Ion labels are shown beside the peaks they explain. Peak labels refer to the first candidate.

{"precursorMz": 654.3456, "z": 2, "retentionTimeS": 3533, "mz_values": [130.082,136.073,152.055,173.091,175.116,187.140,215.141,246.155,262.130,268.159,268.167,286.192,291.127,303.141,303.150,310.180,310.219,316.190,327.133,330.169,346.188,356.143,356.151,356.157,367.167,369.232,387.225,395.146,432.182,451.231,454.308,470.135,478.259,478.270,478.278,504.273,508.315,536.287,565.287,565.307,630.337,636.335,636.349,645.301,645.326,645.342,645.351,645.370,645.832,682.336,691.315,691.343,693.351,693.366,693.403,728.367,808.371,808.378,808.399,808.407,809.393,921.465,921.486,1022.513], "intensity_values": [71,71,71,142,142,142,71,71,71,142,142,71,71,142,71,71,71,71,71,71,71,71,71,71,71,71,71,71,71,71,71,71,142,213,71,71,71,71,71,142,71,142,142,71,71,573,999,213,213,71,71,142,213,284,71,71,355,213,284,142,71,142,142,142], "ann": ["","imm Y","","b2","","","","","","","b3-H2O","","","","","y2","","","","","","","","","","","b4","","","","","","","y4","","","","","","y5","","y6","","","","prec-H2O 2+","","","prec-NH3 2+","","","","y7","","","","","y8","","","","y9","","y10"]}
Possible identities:
1. ATLTLDGASPAYK 0.99
PTMs: none
Formula: C58H94N14O20
Theoretical neutral mass: 1306.6769 Da
Intensity explained: 29%
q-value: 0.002
Source protein: Uncharacterized protein (CHLRE_13g581600v5, A8HTX7)
Location: 182-194
Organism: Chlamydomonas reinhardtii
Measured neutral mass: 1306.677 Da
Specificity: one end was not made by the enzyme

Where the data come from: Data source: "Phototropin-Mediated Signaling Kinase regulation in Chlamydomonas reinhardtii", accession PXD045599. In terms of species, the sample is from Chlamydomonas reinhardtii. The peptides come from proteins digested with trypsin. Instrument of acquisition: TripleTOF 5600.